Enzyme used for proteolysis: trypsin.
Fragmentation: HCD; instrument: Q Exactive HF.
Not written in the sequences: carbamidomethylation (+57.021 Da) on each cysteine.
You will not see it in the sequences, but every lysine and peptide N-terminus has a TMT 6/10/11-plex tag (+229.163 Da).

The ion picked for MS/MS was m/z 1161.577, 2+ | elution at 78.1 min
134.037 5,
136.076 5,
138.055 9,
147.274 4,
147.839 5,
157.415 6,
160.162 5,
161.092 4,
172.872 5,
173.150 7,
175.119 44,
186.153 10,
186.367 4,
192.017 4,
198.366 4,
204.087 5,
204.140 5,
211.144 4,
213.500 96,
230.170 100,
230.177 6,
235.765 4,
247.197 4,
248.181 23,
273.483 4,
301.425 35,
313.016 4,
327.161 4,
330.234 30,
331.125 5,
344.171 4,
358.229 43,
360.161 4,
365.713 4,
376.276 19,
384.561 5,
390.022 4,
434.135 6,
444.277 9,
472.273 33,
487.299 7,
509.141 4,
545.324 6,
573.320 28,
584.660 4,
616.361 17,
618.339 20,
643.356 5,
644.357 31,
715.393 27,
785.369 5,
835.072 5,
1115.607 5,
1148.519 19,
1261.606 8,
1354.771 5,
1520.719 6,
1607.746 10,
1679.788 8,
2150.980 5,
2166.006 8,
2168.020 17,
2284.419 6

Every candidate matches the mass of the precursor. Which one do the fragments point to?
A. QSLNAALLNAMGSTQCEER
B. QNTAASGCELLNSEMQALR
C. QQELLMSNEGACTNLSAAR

Candidate B.

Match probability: 0.99
Fragment ions: 175.119: y1, 230.170: tag ion, 330.234: a1, 331.125: int(NSE), 358.229: b1, 434.135: int(SGCE), 444.277: a2, 472.273: b2, 487.299: y4, 545.324: a3, 573.320: b3, 616.361: a4, 618.339: y5, 644.357: b4, 715.393: b5, 1148.519: b9, 1261.606: b10, 1520.719: y13, 1607.746: y14